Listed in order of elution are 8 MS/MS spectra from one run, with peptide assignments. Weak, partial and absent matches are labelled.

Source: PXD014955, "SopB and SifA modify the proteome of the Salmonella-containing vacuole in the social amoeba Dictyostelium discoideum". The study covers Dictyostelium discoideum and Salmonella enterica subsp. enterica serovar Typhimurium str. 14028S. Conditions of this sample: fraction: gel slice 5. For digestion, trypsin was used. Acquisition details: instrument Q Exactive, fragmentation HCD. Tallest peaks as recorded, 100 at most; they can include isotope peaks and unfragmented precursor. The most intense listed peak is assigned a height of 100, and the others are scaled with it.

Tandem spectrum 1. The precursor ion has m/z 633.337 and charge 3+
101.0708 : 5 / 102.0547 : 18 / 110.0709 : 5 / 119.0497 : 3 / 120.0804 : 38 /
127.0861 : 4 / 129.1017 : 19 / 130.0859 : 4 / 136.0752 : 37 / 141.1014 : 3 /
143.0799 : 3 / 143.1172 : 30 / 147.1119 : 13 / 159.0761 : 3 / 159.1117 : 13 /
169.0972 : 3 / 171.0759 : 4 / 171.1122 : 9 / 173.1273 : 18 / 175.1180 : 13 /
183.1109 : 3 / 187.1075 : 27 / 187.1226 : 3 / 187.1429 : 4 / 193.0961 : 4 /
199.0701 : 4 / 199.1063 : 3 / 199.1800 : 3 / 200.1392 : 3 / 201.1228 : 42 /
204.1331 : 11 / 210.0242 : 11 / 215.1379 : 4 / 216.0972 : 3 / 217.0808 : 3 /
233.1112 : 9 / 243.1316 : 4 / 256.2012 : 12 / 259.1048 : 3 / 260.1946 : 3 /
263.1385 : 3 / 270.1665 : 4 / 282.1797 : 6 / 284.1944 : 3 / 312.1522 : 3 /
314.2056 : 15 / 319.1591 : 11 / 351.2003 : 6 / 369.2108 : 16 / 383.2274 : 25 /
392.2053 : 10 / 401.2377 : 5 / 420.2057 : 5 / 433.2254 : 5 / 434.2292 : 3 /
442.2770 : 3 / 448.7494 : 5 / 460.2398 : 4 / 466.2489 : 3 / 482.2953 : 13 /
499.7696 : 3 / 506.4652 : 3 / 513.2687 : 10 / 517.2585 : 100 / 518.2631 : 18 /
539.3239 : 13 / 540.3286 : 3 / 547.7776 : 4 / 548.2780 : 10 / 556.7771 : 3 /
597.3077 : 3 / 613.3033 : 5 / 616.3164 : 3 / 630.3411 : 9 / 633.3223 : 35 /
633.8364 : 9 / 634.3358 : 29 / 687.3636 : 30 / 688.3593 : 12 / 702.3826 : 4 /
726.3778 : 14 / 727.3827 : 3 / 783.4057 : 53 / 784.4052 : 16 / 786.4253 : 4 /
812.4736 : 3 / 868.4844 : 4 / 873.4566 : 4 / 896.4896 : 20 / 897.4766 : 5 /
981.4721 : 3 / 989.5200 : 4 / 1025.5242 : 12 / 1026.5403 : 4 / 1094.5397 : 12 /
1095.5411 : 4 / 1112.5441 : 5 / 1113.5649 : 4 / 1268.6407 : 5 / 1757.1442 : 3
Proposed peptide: RPNTSGLGLESVGIPTD(+57.02)K [fair, 75%]; another sequence or form [speculative, 25%]
Peak identities: 147.1119 [y1+ +K] | 319.1591 [y2+ +D(+57.02)] | 420.2057 [y3+ +T] | 517.2585 [y4+ +P] | 630.3411 [y5+ +I] | 687.3636 [y6+ +G] | 786.4253 [y7+ +V] | 873.4566 [y8+ +S] | 613.3033 [b6+] | 726.3778 [b7+ +L] | 783.4057 [b8+ +G] | 392.2053 [b8++] | 896.4896 [b9+ +L] | 448.7494 [b9++] | 1025.5242 [b10+ +E] | 513.2687 [b10++] | 556.7771 [b11++ +S] | 1268.6407 [b13+ +VG] | 129.1017 [y1-H2O+] | 130.0859 [y1-NH3+] | 1094.5397 [b11-H2O+] | 547.7776 [b11-H2O++] | 548.2780 [b11-NH3++] | 597.3077 [b12-H2O++] | 284.1944 [internal LGL] | 369.2108 [internal GIPT] | 102.0547 [imm(E)] | 518.2631 [y4+ isotope] | 727.3827 [b7+ isotope] | 784.4052 [b8+ isotope] | 1095.5411 [b11-H2O+ isotope]

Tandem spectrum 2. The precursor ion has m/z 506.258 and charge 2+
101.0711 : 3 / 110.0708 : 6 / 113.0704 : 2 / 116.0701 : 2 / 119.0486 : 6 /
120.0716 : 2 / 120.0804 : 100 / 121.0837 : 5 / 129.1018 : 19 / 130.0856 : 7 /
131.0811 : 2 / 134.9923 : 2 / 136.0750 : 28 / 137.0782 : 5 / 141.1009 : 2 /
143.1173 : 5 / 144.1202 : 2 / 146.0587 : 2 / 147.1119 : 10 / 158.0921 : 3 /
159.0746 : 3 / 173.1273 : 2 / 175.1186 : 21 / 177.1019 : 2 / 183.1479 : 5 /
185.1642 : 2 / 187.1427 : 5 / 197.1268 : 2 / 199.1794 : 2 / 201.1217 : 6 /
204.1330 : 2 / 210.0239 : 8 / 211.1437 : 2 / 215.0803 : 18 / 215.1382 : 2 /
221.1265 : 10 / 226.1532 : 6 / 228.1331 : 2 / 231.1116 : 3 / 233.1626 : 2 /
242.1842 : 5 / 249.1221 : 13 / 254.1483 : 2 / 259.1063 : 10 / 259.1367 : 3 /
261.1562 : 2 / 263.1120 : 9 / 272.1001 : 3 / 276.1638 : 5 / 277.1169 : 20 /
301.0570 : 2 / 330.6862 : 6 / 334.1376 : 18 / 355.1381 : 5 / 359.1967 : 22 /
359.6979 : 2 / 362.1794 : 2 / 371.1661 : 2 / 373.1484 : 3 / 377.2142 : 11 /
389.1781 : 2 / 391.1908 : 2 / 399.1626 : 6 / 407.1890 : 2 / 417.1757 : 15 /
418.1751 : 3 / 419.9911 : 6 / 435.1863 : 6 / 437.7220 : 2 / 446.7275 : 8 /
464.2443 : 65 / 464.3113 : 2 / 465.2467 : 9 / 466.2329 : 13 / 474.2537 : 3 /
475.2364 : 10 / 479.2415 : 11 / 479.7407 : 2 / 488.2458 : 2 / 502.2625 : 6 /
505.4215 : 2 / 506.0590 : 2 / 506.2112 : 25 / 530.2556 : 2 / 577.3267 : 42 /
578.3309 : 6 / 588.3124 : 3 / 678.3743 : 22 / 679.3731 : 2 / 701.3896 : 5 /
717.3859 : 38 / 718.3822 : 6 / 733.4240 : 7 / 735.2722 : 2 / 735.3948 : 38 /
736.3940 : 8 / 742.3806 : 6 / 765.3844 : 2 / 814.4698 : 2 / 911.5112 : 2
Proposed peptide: (+27.99)-TFGTLSTTR [good, 85%]; another sequence or form [speculative, 15%]
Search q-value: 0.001; Source protein: 4-aminobutyrate aminotransferase (gabT, Q55FI1); Protein positions: 217-225; Order not shown by the fragments: T1-F2
Peak identities: 175.1186 [y1+ +R] | 276.1638 [y2+ +T] | 377.2142 [y3+ +T] | 464.2443 [y4+ +S] | 577.3267 [y5+ +L] | 678.3743 [y6+ +T] | 735.3948 [y7+ +G] | 277.1169 [b2+ +(+27.99)-TF] | 334.1376 [b3+ +G] | 435.1863 [b4+ +T] | 158.0921 [y1-NH3+] | 259.1367 [y2-NH3+] | 330.6862 [y6-H2O++] | 717.3859 [y7-H2O+] | 259.1063 [b2-H2O+] | 417.1757 [b4-H2O+] | 530.2556 [b5-H2O+] | 249.1221 [a2+] | 407.1890 [a4+] | 131.0811 [internal GT-CO] | 159.0746 [internal GT] | 173.1273 [internal LS-CO] | 187.1427 [internal TL-CO] | 197.1268 [internal TL-H2O] | 201.1217 [internal LS] | 215.1382 [internal TL] | 120.0804 [imm(F)] | 121.0837 [imm(F) isotope] | 418.1751 [b4-H2O+ isotope] | 465.2467 [y4+ isotope] | 578.3309 [y5+ isotope] | 679.3731 [y6+ isotope] | 736.3940 [y7+ isotope]

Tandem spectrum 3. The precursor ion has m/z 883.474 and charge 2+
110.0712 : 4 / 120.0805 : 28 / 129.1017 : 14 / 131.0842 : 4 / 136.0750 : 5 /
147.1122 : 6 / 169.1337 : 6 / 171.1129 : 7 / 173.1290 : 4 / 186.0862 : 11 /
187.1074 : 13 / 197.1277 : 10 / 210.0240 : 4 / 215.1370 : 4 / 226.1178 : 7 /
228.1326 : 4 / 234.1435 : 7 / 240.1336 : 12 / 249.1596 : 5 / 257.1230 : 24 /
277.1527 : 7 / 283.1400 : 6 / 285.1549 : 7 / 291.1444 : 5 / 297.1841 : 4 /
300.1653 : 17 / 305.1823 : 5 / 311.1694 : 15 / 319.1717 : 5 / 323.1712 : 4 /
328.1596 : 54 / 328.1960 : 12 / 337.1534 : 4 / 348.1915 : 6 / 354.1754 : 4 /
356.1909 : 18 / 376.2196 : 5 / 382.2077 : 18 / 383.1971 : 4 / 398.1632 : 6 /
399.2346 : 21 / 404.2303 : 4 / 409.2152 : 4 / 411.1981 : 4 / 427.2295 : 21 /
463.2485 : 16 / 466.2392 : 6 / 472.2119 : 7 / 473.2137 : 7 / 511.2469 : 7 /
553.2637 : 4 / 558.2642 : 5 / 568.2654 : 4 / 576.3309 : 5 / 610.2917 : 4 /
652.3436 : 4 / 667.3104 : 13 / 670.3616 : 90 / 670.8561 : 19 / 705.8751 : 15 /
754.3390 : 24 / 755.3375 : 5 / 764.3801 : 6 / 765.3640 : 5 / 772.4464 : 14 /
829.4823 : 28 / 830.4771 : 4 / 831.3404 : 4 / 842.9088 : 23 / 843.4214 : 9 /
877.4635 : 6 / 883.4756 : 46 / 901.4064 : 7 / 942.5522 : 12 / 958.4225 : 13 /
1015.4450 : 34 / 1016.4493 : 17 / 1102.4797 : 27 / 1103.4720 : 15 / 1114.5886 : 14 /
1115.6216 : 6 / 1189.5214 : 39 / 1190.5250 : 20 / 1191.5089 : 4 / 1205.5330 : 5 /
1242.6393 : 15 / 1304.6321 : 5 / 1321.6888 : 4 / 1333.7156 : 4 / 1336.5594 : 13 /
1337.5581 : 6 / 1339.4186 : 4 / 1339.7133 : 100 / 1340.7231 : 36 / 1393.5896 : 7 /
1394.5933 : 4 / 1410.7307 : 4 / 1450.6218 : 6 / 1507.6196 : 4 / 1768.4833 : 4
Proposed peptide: VAGGAAPGAD(+57.02)LGPVISAASK [good, 90%]
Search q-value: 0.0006; Source protein: Probable methylmalonate-semialdehyde/malonate-semialdehyde dehydrogenase [acylating], mitochondrial (mmsdh, Q54I10); Protein positions: 335-354; Order not shown by the fragments: V1-A2, G8-A9, P13-V14
Peak identities: 147.1122 [y1+ +K] | 234.1435 [y2+ +S] | 305.1823 [y3+ +A] | 376.2196 [y4+ +A] | 463.2485 [y5+ +S] | 576.3309 [y6+ +I] | 772.4464 [y8+ +PV] | 829.4823 [y9+ +G] | 942.5522 [y10+ +L] | 1114.5886 [y11+ +D(+57.02)] | 1242.6393 [y13+ +GA] | 1339.7133 [y14+ +P] | 670.3616 [y14++] | 1410.7307 [y15+ +A] | 705.8751 [y15++] | 171.1129 [b2+ +VA] | 228.1326 [b3+ +G] | 285.1549 [b4+ +G] | 356.1909 [b5+ +A] | 427.2295 [b6+ +A] | 652.3436 [b9+ +PGA] | 129.1017 [y1-H2O+] | 1321.6888 [y14-H2O+] | 409.2152 [b6-H2O+] | 328.1960 [a5+] | 399.2346 [a6+] | 883.4756 [precursor++] | 186.0862 [internal AGG] | 226.1178 [internal APG] | 240.1336 [internal AAP] | 257.1230 [internal AGGA] | 398.1632 [internal PGAD(+57.02)] | 511.2469 [internal PGAD(+57.02)L] | 568.2654 [internal PGAD(+57.02)LG] | 1340.7231 [y14+ isotope]

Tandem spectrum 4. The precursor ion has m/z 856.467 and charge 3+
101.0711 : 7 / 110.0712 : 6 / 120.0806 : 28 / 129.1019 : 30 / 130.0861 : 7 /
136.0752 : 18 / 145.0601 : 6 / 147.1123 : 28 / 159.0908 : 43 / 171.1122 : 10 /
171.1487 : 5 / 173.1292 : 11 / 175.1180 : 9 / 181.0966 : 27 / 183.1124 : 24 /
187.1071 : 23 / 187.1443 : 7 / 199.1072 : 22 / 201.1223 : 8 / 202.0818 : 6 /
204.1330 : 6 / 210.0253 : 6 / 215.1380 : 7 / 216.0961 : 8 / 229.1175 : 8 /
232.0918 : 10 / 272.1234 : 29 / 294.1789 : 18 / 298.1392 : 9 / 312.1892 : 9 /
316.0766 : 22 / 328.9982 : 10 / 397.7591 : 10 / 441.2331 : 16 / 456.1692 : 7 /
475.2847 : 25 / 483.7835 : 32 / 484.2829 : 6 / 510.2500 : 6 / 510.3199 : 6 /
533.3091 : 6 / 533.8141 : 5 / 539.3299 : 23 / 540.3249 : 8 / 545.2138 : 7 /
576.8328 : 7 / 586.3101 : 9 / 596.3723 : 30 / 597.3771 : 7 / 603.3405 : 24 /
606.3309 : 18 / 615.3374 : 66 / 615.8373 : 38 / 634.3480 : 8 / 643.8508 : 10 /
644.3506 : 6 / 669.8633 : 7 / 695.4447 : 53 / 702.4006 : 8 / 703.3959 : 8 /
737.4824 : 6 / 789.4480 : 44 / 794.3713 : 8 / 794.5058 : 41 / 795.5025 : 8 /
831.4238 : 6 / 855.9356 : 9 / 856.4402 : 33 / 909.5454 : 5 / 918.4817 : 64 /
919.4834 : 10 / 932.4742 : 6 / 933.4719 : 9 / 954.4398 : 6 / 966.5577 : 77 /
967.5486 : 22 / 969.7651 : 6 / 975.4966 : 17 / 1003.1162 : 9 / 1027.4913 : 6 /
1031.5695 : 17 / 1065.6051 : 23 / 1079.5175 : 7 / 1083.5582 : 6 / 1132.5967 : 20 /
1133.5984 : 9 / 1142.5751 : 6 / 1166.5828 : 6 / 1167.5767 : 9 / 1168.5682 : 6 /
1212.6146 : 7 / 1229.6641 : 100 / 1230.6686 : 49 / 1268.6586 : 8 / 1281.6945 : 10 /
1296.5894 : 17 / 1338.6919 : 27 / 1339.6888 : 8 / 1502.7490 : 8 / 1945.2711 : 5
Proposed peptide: (+57.02)-KPTLVVVGDVSDAPTIESVQSQLK [speculative, 25%]; K(+57.02)PTLVVVGDVSDAPTIESVQSQLK [speculative, 10%]; another sequence or form [fair, 65%]
Localization is not certain.
Peak identities, assuming the first: 147.1123 [y1+ +K] | 475.2847 [y4+ +SQL] | 603.3405 [y5+ +Q] | 702.4006 [y6+ +V] | 789.4480 [y7+ +S] | 918.4817 [y8+ +E] | 1031.5695 [y9+ +I] | 1132.5967 [y10+ +T] | 1229.6641 [y11+ +P] | 615.3374 [y11++] | 1502.7490 [y14+ +SDA] | 596.3723 [b5+] | 695.4447 [b6+ +V] | 794.5058 [b7+ +V] | 397.7591 [b7++] | 966.5577 [b9+ +GD] | 483.7835 [b9++] | 533.3091 [b10++ +V] | 576.8328 [b11++ +S] | 634.3480 [b12++ +D] | 669.8633 [b13++ +A] | 129.1019 [y1-H2O+] | 130.0861 [y1-NH3+] | 586.3101 [y5-NH3+] | 606.3309 [y11-H2O++] | 171.1122 [internal PT-CO] | 181.0966 [internal PT-H2O] | 187.1071 [internal VS] | 187.1443 [internal TL-CO] | 199.1072 [internal PT] | 215.1380 [internal TL] | 216.0961 [internal QS] | 272.1234 [internal VGD] | 294.1789 [internal PTL-H2O] | 312.1892 [internal PTL] | 441.2331 [internal PTIE] | 101.0711 [imm(Q)] | 484.2829 [b9++ isotope] | 533.8141 [b10++ isotope] | 597.3771 [b5+ isotope] | 615.8373 [y11++ isotope] | 795.5025 [b7+ isotope] | 919.4834 [y8+ isotope] | 1133.5984 [y10+ isotope] | 1230.6686 [y11+ isotope]

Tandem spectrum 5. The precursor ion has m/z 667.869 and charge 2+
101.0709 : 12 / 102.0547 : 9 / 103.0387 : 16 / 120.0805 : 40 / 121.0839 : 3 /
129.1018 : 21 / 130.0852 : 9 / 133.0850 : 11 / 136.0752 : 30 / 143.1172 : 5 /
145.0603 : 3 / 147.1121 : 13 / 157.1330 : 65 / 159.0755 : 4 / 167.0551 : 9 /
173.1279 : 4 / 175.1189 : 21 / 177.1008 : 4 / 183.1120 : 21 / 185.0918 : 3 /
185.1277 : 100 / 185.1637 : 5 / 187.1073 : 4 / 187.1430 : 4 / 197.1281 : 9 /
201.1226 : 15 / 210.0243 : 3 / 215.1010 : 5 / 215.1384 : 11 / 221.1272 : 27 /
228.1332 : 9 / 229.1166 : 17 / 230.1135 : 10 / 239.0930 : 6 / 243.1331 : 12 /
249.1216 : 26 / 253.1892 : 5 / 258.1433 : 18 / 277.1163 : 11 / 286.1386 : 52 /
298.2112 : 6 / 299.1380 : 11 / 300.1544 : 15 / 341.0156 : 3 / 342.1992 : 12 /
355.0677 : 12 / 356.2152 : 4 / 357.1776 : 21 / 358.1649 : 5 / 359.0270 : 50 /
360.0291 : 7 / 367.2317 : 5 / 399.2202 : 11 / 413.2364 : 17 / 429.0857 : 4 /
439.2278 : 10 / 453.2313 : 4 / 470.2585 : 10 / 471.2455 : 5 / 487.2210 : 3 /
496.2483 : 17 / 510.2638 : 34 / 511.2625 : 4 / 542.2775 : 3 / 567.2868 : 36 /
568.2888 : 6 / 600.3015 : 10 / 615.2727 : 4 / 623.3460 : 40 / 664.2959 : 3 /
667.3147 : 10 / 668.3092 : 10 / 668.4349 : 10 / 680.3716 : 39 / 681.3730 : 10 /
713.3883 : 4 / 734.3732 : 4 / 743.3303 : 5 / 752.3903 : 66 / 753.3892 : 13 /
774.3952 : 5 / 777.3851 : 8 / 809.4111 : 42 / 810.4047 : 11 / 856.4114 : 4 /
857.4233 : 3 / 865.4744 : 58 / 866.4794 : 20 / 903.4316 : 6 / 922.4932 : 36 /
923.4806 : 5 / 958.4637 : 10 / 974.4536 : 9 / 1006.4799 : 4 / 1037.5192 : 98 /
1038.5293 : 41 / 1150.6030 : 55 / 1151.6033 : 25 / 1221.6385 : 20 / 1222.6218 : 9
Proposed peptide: LALD(+57.02)LEIATYR [tentative, 60%]; LALD(+57.02)IEIATYR [speculative, 10%]; another sequence or form [speculative, 30%]
Mass alone cannot separate the I and L versions.
Peak identities, assuming the first: 175.1189 [y1+ +R] | 439.2278 [y3+ +TY] | 510.2638 [y4+ +A] | 623.3460 [y5+ +I] | 752.3903 [y6+ +E] | 865.4744 [y7+ +L] | 1037.5192 [y8+ +D(+57.02)] | 1150.6030 [y9+ +L] | 1221.6385 [y10+ +A] | 185.1277 [b2+ +LA] | 298.2112 [b3+ +L] | 470.2585 [b4+ +D(+57.02)] | 734.3732 [y6-H2O+] | 567.2868 [y9-NH3++] | 157.1330 [a2+] | 215.1384 [internal LE-CO] | 243.1331 [internal LE] | 258.1433 [internal LD(+57.02)-CO] | 286.1386 [internal LD(+57.02)] | 356.2152 [internal LEI] | 357.1776 [internal ALD(+57.02)] | 399.2202 [internal LD(+57.02)L] | 102.0547 [imm(E)] | 136.0752 [imm(Y)] | 511.2625 [y4+ isotope] | 753.3892 [y6+ isotope] | 866.4794 [y7+ isotope] | 1038.5293 [y8+ isotope] | 1151.6033 [y9+ isotope]

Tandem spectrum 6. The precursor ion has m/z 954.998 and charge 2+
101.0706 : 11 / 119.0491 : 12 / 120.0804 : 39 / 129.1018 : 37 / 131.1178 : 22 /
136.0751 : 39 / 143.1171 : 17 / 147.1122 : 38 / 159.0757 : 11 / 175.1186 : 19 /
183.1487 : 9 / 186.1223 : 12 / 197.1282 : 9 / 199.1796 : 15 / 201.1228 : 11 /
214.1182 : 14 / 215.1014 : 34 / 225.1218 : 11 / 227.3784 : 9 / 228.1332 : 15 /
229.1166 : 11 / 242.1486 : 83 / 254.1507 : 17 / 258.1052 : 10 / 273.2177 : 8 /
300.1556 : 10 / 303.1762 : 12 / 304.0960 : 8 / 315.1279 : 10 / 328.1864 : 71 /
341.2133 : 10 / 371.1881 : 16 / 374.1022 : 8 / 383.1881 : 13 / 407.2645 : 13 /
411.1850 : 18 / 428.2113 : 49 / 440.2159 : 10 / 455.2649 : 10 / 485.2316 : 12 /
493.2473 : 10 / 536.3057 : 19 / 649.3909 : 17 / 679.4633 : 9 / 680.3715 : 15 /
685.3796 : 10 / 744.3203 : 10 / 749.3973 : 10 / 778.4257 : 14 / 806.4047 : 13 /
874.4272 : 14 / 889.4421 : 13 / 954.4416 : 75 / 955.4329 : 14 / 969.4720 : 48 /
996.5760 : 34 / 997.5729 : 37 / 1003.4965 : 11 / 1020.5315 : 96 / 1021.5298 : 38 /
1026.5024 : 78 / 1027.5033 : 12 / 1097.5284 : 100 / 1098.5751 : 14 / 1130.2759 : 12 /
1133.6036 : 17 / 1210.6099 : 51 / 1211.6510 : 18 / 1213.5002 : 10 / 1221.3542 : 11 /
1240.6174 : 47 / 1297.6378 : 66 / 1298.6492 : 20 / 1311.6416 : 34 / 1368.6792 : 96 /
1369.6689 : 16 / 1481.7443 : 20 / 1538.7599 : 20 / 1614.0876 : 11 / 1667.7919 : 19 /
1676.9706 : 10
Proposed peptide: IQEGIASLAGYAE(+57.02)VFQR [fair, 70%]; another sequence or form [speculative, 30%]
Peak identities: 175.1186 [y1+ +R] | 303.1762 [y2+ +Q] | 806.4047 [y6+] | 969.4720 [y7+ +Y] | 1026.5024 [y8+ +G] | 1097.5284 [y9+ +A] | 1210.6099 [y10+ +L] | 1297.6378 [y11+ +S] | 1368.6792 [y12+ +A] | 1481.7443 [y13+ +I] | 1538.7599 [y14+ +G] | 242.1486 [b2+ +IQ] | 371.1881 [b3+ +E] | 428.2113 [b4+ +G] | 889.4421 [y16-H2O++] | 225.1218 [b2-NH3+] | 411.1850 [b4-NH3+] | 159.0757 [internal AS] | 201.1228 [internal SL] | 258.1052 [internal QE] | 300.1556 [internal EGI] | 315.1279 [internal QEG] | 101.0706 [imm(Q)] | 120.0804 [imm(F)] | 136.0751 [imm(Y)] | 1027.5033 [y8+ isotope] | 1298.6492 [y11+ isotope]

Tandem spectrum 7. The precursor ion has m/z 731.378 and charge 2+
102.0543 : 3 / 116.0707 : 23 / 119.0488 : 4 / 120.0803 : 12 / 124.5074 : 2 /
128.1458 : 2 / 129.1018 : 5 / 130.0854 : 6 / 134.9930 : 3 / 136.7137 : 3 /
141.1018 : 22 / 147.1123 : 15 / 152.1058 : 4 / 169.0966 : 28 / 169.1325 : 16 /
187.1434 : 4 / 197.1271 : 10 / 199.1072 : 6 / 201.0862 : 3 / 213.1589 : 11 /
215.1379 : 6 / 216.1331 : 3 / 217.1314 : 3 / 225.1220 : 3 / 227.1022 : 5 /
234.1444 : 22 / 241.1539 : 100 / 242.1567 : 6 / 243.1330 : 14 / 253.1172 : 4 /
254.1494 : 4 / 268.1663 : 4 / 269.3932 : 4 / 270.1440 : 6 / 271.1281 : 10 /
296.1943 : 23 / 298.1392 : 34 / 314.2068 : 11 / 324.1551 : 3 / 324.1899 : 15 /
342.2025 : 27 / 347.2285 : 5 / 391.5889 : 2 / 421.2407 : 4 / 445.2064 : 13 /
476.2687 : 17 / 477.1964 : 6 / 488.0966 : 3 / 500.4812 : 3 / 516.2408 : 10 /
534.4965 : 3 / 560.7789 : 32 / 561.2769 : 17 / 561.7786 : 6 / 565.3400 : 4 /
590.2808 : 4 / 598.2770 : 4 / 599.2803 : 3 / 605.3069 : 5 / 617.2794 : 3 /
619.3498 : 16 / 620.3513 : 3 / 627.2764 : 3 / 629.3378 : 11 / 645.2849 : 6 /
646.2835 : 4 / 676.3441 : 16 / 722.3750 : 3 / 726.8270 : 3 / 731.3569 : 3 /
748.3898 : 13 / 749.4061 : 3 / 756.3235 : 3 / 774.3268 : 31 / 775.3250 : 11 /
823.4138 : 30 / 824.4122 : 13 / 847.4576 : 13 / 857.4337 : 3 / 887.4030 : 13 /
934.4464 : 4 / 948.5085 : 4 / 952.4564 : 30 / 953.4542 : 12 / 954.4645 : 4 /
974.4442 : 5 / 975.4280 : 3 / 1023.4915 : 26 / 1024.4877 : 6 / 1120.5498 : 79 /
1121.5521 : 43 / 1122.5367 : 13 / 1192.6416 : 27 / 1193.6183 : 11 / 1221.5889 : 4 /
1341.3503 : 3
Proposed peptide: (+27.99)-VLTPAEFAEEISK [good, 85%]; another sequence or form [speculative, 15%]
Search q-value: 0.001; Source protein: Mitochondrial-processing peptidase subunit alpha-2 (mppA2, Q54F93); Protein positions: 392-404; Order not shown by the fragments: V1-L2
Peak identities: 147.1123 [y1+ +K] | 234.1444 [y2+ +S] | 347.2285 [y3+ +I] | 476.2687 [y4+ +E] | 605.3069 [y5+ +E] | 676.3441 [y6+ +A] | 823.4138 [y7+ +F] | 952.4564 [y8+ +E] | 1023.4915 [y9+ +A] | 1120.5498 [y10+ +P] | 560.7789 [y10++] | 1221.5889 [y11+ +T] | 241.1539 [b2+ +(+27.99)-VL] | 342.2025 [b3+ +T] | 857.4337 [b8+] | 129.1018 [y1-H2O+] | 130.0854 [y1-NH3+] | 216.1331 [y2-H2O+] | 934.4464 [y8-H2O+] | 324.1899 [b3-H2O+] | 421.2407 [b4-H2O+] | 213.1589 [a2+] | 314.2068 [a3+] | 722.3750 [precursor-H2O++] | 141.1018 [internal PA-CO] | 169.0966 [internal PA] | 187.1434 [internal LT-CO] | 197.1271 [internal LT-H2O] | 199.1072 [internal TP] | 201.0862 [internal AE] | 215.1379 [internal LT] | 225.1220 [internal EI-H2O] | 243.1330 [internal EI] | 270.1440 [internal TPA] | 298.1392 [internal PAE] | 445.2064 [internal PAEF] | 477.1964 [internal EFAE] | 516.2408 [internal PAEFA] | 645.2849 [internal PAEFAE] | 102.0543 [imm(E)] | 120.0803 [imm(F)] | 242.1567 [b2+ isotope] | 561.2769 [y10++ isotope] | 561.7786 [y10++ 2nd isotope] | 646.2835 [internal PAEFAE isotope] | 824.4122 [y7+ isotope] | 953.4542 [y8+ isotope] | 954.4645 [y8+ 2nd isotope] | 1024.4877 [y9+ isotope] | 1121.5521 [y10+ isotope]

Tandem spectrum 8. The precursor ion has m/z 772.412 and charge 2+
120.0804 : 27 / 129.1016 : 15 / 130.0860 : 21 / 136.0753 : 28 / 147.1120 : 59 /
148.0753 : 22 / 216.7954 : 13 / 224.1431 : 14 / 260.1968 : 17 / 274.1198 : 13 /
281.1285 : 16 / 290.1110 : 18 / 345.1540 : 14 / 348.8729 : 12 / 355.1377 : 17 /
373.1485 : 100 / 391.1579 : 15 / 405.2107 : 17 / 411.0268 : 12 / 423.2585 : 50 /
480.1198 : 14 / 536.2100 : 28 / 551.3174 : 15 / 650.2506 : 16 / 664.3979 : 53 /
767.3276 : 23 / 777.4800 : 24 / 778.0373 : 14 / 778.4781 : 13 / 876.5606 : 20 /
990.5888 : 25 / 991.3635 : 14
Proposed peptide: (+27.99)-FNTYNVLLQYIK [good, 90%]
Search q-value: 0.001; Source protein: ATP synthase subunit alpha, mitochondrial (atp1, Q9XPJ9); Protein positions: 17-28; Order not shown by the fragments: F1-N2
Peak identities: 147.1120 [y1+ +K] | 260.1968 [y2+ +I] | 423.2585 [y3+ +Y] | 551.3174 [y4+ +Q] | 664.3979 [y5+ +L] | 777.4800 [y6+ +L] | 876.5606 [y7+ +V] | 990.5888 [y8+ +N] | 290.1110 [b2+ +(+27.99)-FN] | 391.1579 [b3+ +T] | 767.3276 [b6+ +YNV] | 129.1016 [y1-H2O+] | 130.0860 [y1-NH3+] | 373.1485 [b3-H2O+] | 536.2100 [b4-H2O+] | 650.2506 [b5-H2O+] | 148.0753 [a1+] | 405.2107 [internal LQY] | 120.0804 [imm(F)] | 136.0753 [imm(Y)] | 778.4781 [y6+ isotope]